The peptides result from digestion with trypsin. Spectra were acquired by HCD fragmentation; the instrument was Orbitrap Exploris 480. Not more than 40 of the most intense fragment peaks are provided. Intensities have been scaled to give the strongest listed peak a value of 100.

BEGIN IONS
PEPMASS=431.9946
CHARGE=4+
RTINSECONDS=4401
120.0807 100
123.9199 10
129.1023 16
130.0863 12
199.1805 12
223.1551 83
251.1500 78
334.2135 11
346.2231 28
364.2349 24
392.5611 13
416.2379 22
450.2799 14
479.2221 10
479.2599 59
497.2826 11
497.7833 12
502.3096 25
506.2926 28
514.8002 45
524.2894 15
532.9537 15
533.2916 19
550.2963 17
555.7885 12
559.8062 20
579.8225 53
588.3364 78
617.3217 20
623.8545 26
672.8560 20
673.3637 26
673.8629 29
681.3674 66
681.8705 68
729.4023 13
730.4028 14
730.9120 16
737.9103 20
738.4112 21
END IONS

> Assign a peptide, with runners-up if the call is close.
* HLLDAFERQLARQK, probability 99%

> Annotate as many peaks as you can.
{"120.08": "imm F", "129.10": "y1-H2O", "130.09": "y1-NH3", "223.16": "a2", "251.15": "b2", "346.22": "b3-H2O", "364.23": "b3", "392.56": "y9(3+)", "416.24": "y10(3+)", "450.28": "y7(2+)", "479.26": "b4", "502.31": "y4", "506.29": "y8-NH3(2+)", "514.80": "y8(2+)", "550.30": "b5", "555.79": "b9(2+)", "579.82": "y9-NH3(2+)", "588.34": "y9(2+)", "623.85": "y10(2+)", "672.86": "y11-NH3(2+)", "673.36": "y11-NH3(2+) 13C", "673.86": "y11-NH3(2+) 13C2", "681.37": "y11(2+)", "681.87": "y11(2+) 13C", "729.40": "y12-NH3(2+)", "737.91": "y12(2+)", "738.41": "y12(2+) 13C"}

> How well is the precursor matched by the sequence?
Computed m/z 431.9943, giving +0.6 ppm error.